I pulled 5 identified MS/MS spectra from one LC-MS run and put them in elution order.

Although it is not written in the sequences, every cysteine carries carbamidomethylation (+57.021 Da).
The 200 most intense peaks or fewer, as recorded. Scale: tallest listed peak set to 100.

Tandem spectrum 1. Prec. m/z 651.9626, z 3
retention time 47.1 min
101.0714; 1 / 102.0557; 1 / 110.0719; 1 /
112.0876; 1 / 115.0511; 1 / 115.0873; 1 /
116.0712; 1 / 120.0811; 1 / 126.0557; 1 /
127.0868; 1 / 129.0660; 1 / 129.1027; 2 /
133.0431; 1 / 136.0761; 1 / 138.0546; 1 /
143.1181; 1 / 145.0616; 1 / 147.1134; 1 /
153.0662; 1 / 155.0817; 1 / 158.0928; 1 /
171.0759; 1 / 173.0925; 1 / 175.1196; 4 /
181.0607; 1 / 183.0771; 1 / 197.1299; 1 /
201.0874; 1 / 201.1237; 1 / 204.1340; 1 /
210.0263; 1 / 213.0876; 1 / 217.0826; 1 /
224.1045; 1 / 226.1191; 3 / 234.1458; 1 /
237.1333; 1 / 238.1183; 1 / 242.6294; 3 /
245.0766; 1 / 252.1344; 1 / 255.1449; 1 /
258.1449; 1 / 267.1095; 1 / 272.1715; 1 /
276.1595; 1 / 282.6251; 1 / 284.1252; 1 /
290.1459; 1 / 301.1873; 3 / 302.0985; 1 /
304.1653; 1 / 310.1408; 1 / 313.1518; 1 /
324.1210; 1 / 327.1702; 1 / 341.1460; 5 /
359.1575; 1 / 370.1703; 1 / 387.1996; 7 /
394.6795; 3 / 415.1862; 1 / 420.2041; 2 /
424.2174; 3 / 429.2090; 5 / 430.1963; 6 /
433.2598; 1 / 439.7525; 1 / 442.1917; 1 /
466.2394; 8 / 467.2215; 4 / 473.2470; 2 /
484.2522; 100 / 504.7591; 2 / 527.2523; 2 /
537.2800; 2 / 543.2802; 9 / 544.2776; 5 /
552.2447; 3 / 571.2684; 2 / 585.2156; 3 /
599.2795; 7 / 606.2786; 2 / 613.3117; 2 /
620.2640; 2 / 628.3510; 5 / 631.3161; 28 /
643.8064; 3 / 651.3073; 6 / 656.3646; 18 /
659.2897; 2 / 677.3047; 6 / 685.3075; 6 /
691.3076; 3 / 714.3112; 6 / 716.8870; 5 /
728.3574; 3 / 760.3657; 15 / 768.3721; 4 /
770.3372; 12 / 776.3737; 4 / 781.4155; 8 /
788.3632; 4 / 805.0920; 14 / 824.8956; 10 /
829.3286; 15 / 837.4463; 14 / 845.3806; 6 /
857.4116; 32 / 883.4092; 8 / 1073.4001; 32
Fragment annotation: 175.1196 y1, 290.1459 y2, 387.1996 y3, 484.2522 y4, 242.6294 y4^2, 599.2795 y5, 714.3112 y6, 829.3286 y7, 1073.4001 y9, 656.3646 b6, 158.0928 y1-NH3, 370.1703 y3-NH3, 466.2394 y4-H2O, 467.2215 y4-NH3, 213.0876 int DP, 217.0826 int DE-CO, 226.1191 int PQ, 245.0766 int DE, 284.1252 int DAP, 302.0985 int DDA, 310.1408 int DPP, 341.1460 int PQD, 359.1575 int KDD, 430.1963 int KDDA, 585.2156 int PQDED, 101.0714 immonium Q, 102.0557 immonium E, 112.0876 immonium R-NH3
Top hit: ILKDDAPQDEDDDPPDR (prob. 99%)
Backbone bonds with an ion: 9 of 16; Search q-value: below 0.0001

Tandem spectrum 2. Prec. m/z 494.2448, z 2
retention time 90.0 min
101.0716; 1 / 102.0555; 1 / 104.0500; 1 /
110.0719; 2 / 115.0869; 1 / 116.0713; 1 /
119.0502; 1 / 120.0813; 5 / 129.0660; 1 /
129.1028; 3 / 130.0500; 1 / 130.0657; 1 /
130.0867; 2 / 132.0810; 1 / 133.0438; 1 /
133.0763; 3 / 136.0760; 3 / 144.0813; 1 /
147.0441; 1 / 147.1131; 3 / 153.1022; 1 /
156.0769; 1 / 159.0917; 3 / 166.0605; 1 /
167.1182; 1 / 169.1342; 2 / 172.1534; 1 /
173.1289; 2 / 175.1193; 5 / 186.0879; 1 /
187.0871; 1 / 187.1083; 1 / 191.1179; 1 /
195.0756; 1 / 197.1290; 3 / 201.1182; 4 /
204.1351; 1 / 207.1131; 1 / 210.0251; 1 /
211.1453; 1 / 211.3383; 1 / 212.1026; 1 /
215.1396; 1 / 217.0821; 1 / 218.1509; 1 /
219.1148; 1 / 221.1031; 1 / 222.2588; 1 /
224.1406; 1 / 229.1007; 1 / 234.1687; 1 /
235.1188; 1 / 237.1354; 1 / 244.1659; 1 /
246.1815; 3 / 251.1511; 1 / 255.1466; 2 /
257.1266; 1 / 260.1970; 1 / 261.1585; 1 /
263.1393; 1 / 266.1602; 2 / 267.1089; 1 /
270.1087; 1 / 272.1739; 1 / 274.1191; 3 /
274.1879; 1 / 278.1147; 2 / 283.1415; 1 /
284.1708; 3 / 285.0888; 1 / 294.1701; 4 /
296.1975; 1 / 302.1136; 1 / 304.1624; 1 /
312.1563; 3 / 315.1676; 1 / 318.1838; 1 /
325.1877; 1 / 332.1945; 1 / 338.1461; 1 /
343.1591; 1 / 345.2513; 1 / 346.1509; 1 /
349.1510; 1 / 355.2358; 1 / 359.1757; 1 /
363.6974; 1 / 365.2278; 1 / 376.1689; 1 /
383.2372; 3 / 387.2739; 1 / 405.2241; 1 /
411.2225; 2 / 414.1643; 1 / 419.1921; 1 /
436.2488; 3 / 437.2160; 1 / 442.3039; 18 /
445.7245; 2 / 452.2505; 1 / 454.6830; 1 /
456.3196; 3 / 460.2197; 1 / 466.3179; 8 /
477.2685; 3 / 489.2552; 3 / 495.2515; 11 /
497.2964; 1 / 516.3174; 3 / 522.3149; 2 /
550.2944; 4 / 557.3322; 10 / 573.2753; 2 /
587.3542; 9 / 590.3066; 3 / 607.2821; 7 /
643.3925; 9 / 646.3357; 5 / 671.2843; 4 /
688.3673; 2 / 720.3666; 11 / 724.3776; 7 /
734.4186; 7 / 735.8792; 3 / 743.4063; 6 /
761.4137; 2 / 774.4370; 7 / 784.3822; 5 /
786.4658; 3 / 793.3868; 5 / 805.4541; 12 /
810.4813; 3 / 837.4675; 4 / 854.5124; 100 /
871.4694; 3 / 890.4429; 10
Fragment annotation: 147.1131 y1, 246.1815 y2, 345.2513 y3, 442.3039 y4, 557.3322 y5, 743.4063 y6, 130.0500 b1, 129.1028 y1-H2O, 130.0867 y1-NH3, 363.6974 y6-NH3^2, 102.0555 a1, 217.0821 a2, 159.0917 immonium W
Top hit: (ac)-SDWDPVVK (prob. 90%)
Backbone bonds with an ion: 7 of 7; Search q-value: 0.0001

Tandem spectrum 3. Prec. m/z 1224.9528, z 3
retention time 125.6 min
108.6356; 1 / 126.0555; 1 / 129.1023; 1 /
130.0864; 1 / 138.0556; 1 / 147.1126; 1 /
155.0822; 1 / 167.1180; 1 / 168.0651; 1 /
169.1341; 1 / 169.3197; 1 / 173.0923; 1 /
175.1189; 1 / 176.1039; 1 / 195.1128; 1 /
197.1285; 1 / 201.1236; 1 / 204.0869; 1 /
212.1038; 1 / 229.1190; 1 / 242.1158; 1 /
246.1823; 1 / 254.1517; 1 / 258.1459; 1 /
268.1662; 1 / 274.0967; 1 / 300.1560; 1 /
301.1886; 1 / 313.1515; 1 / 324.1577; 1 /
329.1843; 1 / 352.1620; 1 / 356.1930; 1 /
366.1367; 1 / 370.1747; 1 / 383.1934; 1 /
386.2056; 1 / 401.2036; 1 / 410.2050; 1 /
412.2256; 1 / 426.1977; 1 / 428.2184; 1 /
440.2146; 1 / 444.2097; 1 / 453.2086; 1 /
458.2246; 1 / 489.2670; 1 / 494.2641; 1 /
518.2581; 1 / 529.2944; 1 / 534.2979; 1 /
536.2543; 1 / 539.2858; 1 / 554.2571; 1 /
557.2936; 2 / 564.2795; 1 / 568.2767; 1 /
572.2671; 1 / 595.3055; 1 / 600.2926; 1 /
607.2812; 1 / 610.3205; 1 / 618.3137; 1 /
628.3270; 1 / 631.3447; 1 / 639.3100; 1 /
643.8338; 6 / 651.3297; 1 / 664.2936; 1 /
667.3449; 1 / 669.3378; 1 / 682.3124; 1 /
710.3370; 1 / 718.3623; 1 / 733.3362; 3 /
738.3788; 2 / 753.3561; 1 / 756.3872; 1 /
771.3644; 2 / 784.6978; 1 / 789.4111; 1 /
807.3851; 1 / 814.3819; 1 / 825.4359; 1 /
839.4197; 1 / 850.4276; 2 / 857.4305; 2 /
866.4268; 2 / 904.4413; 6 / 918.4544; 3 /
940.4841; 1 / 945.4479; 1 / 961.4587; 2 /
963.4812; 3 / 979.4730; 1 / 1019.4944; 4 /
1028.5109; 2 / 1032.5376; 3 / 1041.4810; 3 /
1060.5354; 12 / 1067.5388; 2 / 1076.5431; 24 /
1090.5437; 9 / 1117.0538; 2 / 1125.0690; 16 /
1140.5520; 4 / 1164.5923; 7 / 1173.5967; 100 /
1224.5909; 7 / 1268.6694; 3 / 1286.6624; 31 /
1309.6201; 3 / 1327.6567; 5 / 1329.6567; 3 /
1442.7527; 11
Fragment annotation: 147.1126 y1, 246.1823 y2, 489.2670 y4, 618.3137 y5, 733.3362 y6, 918.4544 y8, 1019.4944 y9, 1090.5437 y10, 595.3055 y11^2, 1286.6624 y12, 643.8338 y12^2, 1442.7527 y14, 1076.5431 y21^2, 1125.0690 y22^2, 1173.5967 y23^2, 1329.6567 y27^2, 229.1190 b2, 300.1560 b3, 401.2036 b4, 458.2246 b5, 557.2936 b6, 628.3270 b7, 756.3872 b9, 857.4305 b10, 1327.6567 b16, 129.1023 y1-H2O, 130.0864 y1-NH3, 600.2926 y5-H2O, 1067.5388 y21-H2O^2, 1164.5923 y23-H2O^2, 383.1934 b4-H2O, 440.2146 b5-H2O, 539.2858 b6-H2O, 610.3205 b7-H2O, 667.3449 b8-H2O, 738.3788 b9-H2O, 839.4197 b10-H2O, 940.4841 b11-H2O, 201.1236 a2, 529.2944 a6, 155.0822 int GP, 167.1180 int PP-CO, 169.1341 int VP-CO, 173.0923 int AT, 195.1128 int PP, 197.1285 int VP, 242.1158 int GPS, 254.1517 int GVP, 258.1459 int TGV, 268.1662 int PVA, 313.1515 int PSGA, 324.1577 int PPE, 329.1843 int ATGV, 410.2050 int PSGAP, 518.2581 int PPPPE, 631.3447 int PPPPEL
Top hit: DLATGVAGATTGPSGAPPPPELSADGVPVATGKDENEVK (prob. 90%)
Backbone bonds with an ion: 23 of 38; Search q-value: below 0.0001

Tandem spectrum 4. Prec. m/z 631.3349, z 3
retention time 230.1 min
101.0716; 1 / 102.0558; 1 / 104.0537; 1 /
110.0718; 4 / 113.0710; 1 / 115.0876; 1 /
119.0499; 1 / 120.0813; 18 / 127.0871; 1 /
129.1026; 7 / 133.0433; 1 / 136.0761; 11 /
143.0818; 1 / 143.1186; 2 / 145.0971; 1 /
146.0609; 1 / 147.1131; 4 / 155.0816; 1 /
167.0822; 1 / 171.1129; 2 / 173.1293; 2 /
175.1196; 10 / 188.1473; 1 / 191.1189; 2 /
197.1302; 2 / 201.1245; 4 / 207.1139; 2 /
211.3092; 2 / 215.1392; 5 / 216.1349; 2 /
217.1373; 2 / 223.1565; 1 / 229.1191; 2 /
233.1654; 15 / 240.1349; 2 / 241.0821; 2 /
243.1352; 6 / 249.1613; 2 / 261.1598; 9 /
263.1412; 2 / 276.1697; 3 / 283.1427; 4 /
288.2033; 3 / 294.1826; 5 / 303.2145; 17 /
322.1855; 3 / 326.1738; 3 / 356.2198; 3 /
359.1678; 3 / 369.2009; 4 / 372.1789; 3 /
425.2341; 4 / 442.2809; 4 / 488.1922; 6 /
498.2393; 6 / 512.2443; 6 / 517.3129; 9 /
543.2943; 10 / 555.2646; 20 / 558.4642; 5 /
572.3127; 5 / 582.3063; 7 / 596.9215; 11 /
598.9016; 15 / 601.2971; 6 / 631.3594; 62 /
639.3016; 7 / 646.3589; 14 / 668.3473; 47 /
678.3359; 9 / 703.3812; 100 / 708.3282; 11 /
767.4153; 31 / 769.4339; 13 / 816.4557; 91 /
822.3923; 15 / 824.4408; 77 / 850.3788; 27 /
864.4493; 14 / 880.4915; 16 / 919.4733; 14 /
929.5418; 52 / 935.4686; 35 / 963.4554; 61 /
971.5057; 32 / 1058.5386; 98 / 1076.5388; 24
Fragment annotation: 175.1196 y1, 303.2145 y2, 517.3129 y4, 646.3589 y5, 703.3812 y6, 816.4557 y7, 929.5418 y8, 216.1349 b2, 850.3788 b7, 963.4554 b8, 1076.5388 b9, 1058.5386 b9-H2O, 935.4686 a8, 143.1186 int LG-CO, 171.1129 int LG, 201.1245 int EV-CO, 229.1191 int EV, 233.1654 int FL-CO, 261.1598 int FL, 102.0558 immonium E, 120.0813 immonium F
Top hit: SKDEGWFLILGEVDKR (prob. 99%)
Backbone bonds with an ion: 9 of 15; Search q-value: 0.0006

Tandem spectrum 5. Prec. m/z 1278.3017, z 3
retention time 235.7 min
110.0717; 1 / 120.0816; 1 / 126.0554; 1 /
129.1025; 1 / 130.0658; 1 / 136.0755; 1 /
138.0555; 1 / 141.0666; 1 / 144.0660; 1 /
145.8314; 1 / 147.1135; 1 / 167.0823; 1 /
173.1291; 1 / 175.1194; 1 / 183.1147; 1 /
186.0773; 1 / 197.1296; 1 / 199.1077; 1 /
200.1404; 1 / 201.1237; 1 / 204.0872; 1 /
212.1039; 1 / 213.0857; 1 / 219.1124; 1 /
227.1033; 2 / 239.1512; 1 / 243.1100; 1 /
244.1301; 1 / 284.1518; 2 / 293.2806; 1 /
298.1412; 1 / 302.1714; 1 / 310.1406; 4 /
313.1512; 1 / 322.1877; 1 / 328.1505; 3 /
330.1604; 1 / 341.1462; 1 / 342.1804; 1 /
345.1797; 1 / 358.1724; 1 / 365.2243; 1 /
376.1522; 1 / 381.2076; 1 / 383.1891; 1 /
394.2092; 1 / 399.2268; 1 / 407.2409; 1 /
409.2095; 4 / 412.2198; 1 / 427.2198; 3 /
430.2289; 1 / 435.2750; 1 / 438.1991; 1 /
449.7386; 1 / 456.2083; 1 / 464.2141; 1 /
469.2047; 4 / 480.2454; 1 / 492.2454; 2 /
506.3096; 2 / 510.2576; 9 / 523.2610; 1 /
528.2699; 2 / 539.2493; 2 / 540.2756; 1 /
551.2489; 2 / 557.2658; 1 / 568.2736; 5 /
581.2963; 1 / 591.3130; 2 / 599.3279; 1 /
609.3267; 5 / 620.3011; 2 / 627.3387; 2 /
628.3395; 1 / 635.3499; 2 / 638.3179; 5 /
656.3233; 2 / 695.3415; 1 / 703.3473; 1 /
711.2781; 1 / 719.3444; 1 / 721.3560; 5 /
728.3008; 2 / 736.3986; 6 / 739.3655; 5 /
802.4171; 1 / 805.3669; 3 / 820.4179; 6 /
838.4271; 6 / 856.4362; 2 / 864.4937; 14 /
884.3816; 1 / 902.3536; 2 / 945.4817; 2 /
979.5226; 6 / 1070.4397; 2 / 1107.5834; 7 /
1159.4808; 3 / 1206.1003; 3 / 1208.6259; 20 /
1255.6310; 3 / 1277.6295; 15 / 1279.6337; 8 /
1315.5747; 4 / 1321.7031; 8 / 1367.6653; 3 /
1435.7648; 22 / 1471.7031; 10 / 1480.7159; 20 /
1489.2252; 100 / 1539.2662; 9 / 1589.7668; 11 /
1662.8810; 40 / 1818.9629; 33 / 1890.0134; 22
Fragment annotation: 175.1194 y1, 322.1877 y2, 435.2750 y3, 506.3096 y4, 635.3499 y5, 736.3986 y6, 864.4937 y7, 979.5226 y8, 1107.5834 y9, 1208.6259 y10, 1321.7031 y11, 1435.7648 y12, 1662.8810 y14, 1818.9629 y16, 1890.0134 y17, 1489.2252 y26^2, 456.2083 b5, 656.3233 b7, 856.4362 b9, 1367.6653 y24-NH3^2, 1480.7159 y26-NH3^2, 141.0666 b2-H2O, 212.1039 b3-H2O, 438.1991 b5-H2O, 539.2493 b6-H2O, 638.3179 b7-H2O, 739.3655 b8-H2O, 838.4271 b9-H2O, 173.1291 int TV-CO, 183.1147 int TV-H2O, 197.1296 int VP, 199.1077 int PE-CO, 201.1237 int TV, 227.1033 int PE, 243.1100 int NQ, 244.1301 int DK, 298.1412 int APE, 302.1714 int TVT, 310.1406 int PET-H2O, 328.1505 int PET, 341.1462 int PEN, 345.1797 int DKT, 427.2198 int PETV, 430.2289 int KTEA, 469.2047 int PENQ, 528.2699 int PETVT, 568.2736 int PENQV, 627.3387 int PETVTV, 728.3008 int PENQVC, 120.0816 immonium F, 628.3395 int PETVTV M+1
Top hit: GTAPETVTVPENQVCSSWAGVNINLTQDKTEALFR (prob. 90%)
Backbone bonds with an ion: 18 of 34; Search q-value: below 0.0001

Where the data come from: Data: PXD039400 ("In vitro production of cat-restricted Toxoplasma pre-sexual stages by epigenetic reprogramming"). Species listed for the study: Homo sapiens and Toxoplasma gondii RH. The study tests whether the transcription factors AP2XII-1 and AP2XI-2 repress merozoite genes in Toxoplasma tachyzoites. Human fibroblasts were infected with an RH strain in which both factors carry auxin-inducible degrons. The cells were treated with indole-3-acetic acid for 24, 32 or 48 h or mock-treated, and whole-proteome changes were measured in three biological replicates per condition. The sample: strain: RH AP2XII-1 mAID / AP2XI-2 mAID; material: infected human foreskin fibroblast cells; genotype: AP2XII-1 and AP2XI-2 conditional double knockdown (auxin-inducible degron); treatment: indole-3-acetic acid (AP2 depletion); time: 48 h; medium: DMEM with 10% fetal bovine serum. Cleavage enzyme: trypsin. What were the spectra measured on? Q Exactive HF.